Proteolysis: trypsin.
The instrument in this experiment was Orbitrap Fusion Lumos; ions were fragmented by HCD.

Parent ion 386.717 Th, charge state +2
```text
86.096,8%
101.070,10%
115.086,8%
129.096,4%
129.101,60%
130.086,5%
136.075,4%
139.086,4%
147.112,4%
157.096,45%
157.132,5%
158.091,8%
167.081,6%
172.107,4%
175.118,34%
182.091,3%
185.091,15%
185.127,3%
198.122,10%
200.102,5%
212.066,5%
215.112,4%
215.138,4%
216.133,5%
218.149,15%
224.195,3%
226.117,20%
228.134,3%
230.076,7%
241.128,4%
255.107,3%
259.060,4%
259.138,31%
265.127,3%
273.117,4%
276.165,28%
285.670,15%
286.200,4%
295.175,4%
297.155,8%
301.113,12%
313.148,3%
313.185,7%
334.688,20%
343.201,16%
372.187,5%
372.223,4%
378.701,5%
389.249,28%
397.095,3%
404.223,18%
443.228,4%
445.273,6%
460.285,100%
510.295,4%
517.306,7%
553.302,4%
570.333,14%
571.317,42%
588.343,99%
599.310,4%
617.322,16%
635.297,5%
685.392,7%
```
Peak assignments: {"imm. L/I": 86.096, "imm. Q": 101.070, "a2": 157.096, "int(AI-CO)": 157.132, "y1-NH3": 158.091, "b2-H2O": 167.081, "int(QA-CO)": 172.107, "y1": 175.118, "b2": 185.091, "int(AI)": 185.127, "int(PQ-CO)": 198.122, "int(QA)": 200.102, "int(IT)": 215.138, "int(PQ)": 226.117, "y2-NH3": 259.138, "y2": 276.165, "y5-H2O^2": 285.670, "int(PQA)": 297.155, "b3": 313.148, "int(QAI)": 313.185, "y6-NH3^2": 334.688, "y6^2": 343.201, "y3-NH3": 372.223, "y3": 389.249, "y4": 460.285, "y5-H2O": 570.333, "y5-NH3": 571.317, "y5": 588.343, "y6": 685.392}
Possible sequences:
1. SPQAITR | 99%
Modifications: none | Calculated monoisotopic mass: 771.4239 Da | Matched intensity: 70% | Bond coverage: 6 of 6 | Order not shown by the fragments: none